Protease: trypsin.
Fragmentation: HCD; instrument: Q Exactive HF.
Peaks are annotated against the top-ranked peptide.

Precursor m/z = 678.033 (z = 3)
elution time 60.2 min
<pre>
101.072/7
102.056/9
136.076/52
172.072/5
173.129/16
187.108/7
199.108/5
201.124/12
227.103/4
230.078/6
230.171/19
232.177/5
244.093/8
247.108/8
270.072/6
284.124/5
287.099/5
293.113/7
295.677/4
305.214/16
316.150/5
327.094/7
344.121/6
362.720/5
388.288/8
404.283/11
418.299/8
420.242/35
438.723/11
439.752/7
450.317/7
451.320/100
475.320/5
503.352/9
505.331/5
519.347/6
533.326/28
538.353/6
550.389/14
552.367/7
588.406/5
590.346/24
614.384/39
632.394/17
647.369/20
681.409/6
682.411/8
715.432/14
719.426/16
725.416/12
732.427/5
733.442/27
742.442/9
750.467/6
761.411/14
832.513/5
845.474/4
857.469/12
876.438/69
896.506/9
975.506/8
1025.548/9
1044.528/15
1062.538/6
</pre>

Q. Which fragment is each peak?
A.
y1 +K[TMTpro] 451.320
y2 +Y 614.384
y3 +Q 742.442
y4 +D 857.469
b1 +[TMTpro]-D 420.242
b2 +I 533.326
b3 +G 590.346
b4 +G 647.369
b5 +N 761.411
b6 +D 876.438
b7 +V 975.506
b8 +S 1062.538
y3-NH3 725.416
b8-H2O 1044.528
a2 505.331
int(GN) 172.072
int(SL-CO) 173.129
int(VS) 187.108
int(SL) 201.124
int(ND) 230.078
int(DQ) 244.093
int(GND) 287.099
int(SLD) 316.150
int(GGND) 344.121
Imm-Q 101.072
Imm-Y 136.076
whole tag 305.214

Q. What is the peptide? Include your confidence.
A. [TMTpro]-DIGGNDVSLDQYK[TMTpro]
Estimated confidence: 0.99